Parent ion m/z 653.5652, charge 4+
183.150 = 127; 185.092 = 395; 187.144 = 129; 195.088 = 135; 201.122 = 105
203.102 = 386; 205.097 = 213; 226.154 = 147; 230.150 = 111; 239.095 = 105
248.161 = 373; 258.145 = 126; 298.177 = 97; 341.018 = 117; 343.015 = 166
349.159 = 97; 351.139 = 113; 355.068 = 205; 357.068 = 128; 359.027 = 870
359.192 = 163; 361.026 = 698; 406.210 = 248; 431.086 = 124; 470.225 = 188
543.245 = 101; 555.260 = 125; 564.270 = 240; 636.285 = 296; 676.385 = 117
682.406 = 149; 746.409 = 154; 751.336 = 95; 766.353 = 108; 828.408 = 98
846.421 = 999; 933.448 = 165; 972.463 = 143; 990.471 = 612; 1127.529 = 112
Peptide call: TTIGFGSPNHAGTSGVHGSPLGSDETK (good)
Mods: none; Calculated mass: 2610.2310 Da; Matched intensity: 56%; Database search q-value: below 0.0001; Protein: Transketolase (tkt, A0A0B6ALW7); Protein positions: 247-273; Organism: Priestia megaterium; Precursor neutral mass: 2610.232 Da; Order not shown by the fragments: I3-V16, P20-L21, G22-E25, T26-K27
Interpreted peaks:
y2	248.16
y6	636.29
y8	846.42
y9	933.45
y10	990.47
y11	1127.53
y11^2+	564.27
b2	203.10
y2-H2O	230.15
y3-H2O	359.19
y8-H2O	828.41
y10-H2O	972.46
y11-H2O^2+	555.26
b2-H2O	185.09
b3-H2O	298.18
internal HG	195.09
internal GF	205.10
internal LGS	258.15
internal PNH	349.16
internal PLGSD	470.23

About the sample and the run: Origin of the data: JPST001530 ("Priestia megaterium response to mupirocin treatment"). The sample was taken from Priestia megaterium NBRC 15308 = ATCC 14581. The sample: strain: NBRC 15308 (ATCC 14581). Proteins were cut into peptides with trypsin. Tandem mass spectra were obtained on Q Exactive.